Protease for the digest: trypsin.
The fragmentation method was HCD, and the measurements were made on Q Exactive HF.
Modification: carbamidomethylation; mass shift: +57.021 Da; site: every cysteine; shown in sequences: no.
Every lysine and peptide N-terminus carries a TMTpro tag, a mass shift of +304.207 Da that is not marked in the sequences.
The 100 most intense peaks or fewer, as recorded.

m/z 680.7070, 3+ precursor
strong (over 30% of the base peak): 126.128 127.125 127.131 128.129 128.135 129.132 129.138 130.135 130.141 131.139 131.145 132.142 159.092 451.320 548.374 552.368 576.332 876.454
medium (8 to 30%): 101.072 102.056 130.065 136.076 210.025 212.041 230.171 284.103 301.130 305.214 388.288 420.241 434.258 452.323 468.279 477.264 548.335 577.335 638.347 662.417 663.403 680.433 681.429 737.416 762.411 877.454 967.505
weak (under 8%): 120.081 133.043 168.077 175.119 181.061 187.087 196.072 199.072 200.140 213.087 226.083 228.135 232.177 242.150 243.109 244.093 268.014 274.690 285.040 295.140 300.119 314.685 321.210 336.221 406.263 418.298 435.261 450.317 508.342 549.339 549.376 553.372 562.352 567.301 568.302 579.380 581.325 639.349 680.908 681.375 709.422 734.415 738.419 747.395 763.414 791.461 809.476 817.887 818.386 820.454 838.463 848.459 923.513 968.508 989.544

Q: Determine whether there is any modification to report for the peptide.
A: Nope.

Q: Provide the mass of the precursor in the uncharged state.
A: In daltons, 2039.099, from (m/z − 1.00728) × 3.

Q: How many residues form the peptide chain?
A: Number of residues: 12.

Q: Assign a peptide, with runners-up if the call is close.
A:
#1 DGVWNLQNEQTK [99%]

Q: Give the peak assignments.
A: 101.072 imm(Q), 102.056 imm(E), 126.128 reporter ion, 127.125 reporter ion, 127.131 reporter ion, 128.129 reporter ion, 128.135 reporter ion, 129.132 reporter ion, 129.138 reporter ion, 130.135 reporter ion, 130.141 reporter ion, 131.139 reporter ion, 131.145 reporter ion, 132.142 reporter ion, 159.092 imm(W), 200.140 NL-CO internal, 226.083 NE-H2O internal, 228.135 NL internal, 242.150 LQ internal, 243.109 QN internal, 244.093 NE internal, 301.130 WN internal, 305.214 tag ion, 420.241 b1, 451.320 y1, 452.323 y1 13C, 477.264 b2, 548.335 a3, 549.339 a3 13C, 552.368 y2, 553.372 y2 13C, 576.332 b3, 577.335 b3 13C, 662.417 y3-H2O, 663.403 y3-NH3, 734.415 a4, 762.411 b4, 763.414 b4 13C, 791.461 y4-H2O, 809.476 y4, 848.459 a5, 876.454 b5, 877.454 b5 13C, 923.513 y5, 989.544 b6

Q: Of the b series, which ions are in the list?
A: b1, b2, b3, b4, b5 and b6.

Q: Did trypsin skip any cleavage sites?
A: No.

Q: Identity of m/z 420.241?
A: The identity of the m/z 420.241 peak is b1: the first residue (D), charge 1+.